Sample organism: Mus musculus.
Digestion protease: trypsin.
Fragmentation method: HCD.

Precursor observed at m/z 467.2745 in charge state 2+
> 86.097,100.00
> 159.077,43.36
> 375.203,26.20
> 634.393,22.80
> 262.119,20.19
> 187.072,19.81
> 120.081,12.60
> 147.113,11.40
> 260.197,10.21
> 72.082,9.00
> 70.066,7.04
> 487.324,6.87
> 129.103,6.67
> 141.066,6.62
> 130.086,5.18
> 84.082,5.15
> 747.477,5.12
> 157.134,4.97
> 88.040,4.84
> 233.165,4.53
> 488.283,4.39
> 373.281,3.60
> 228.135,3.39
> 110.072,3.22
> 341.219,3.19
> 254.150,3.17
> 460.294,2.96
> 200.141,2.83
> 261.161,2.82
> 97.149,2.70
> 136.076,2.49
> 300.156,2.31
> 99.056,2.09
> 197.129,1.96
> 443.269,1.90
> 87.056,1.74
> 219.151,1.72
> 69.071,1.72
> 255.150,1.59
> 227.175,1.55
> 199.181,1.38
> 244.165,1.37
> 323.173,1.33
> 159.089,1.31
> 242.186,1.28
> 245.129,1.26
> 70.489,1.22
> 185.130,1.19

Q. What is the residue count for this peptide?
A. The peptide is 8 residues long.

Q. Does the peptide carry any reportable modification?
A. No reportable modification.

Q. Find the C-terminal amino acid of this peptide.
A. K = lysine.

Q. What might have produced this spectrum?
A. DAIFNLLK (firm)

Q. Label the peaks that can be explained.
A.
ion	m/z
Imm-L/I	86.10
a2	159.08
internal IFN	375.20
y5	634.39
internal FN	262.12
b2	187.07
Imm-F	120.08
y1	147.11
y2	260.20
y4	487.32
y1-H2O	129.10
y1-NH3	130.09
Imm-K-NH3	84.08
y6	747.48
internal AI-CO	157.13
a1	88.04
internal IF-CO	233.17
y3	373.28
internal NL	228.14
internal NLL	341.22
internal NL-CO	200.14
internal IF	261.16
b3	300.16
Imm-N	87.06
internal LL	227.18
internal LL-CO	199.18
y4^2	244.17
y2-H2O	242.19
internal AI	185.13